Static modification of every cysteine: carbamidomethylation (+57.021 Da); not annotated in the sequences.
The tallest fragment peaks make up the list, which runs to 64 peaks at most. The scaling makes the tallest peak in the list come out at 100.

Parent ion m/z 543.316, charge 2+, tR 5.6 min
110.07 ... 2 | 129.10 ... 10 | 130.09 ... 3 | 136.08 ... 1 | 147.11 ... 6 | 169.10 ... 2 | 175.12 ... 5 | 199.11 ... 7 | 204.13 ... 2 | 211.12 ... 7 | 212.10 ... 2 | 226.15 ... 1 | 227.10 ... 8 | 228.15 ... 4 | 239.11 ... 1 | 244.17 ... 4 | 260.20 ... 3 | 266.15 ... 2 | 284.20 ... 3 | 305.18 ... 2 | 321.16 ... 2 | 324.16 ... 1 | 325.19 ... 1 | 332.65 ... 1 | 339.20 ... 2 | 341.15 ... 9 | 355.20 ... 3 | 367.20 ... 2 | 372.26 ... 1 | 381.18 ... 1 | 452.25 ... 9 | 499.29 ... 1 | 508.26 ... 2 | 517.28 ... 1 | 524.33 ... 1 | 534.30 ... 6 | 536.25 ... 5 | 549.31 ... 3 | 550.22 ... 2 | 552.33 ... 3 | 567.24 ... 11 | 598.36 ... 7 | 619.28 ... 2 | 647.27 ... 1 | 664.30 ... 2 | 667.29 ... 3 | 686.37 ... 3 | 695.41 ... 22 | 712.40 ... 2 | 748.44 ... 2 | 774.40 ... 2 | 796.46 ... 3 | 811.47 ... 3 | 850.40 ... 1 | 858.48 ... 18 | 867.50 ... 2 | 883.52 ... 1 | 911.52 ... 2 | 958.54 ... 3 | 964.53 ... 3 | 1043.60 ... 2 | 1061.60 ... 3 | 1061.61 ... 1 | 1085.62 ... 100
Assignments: [(175.12, "y1"), (534.30, "y4"), (858.48, "y7"), (228.15, "b2"), (552.33, "b5"), (325.19, "b6++"), (748.44, "b7"), (911.52, "b8"), (321.16, "y2-NH3"), (517.28, "y4-NH3"), (499.29, "y8-NH3++"), (211.12, "b2-NH3"), (524.33, "a5"), (883.52, "a8"), (1085.62, "precursor"), (136.08, "imm Y")]
Interpretation: ARPNIPVYR
Probability: 0.95
Close rivals: none found
Mods: none
Molecular formula: C49H80N16O12
Explained intensity: 47%
Measured neutral mass: 1084.617 Da

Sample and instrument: The sample: material: cells. Cleaved with trypsin. Instrument of acquisition: Orbitrap Fusion Lumos.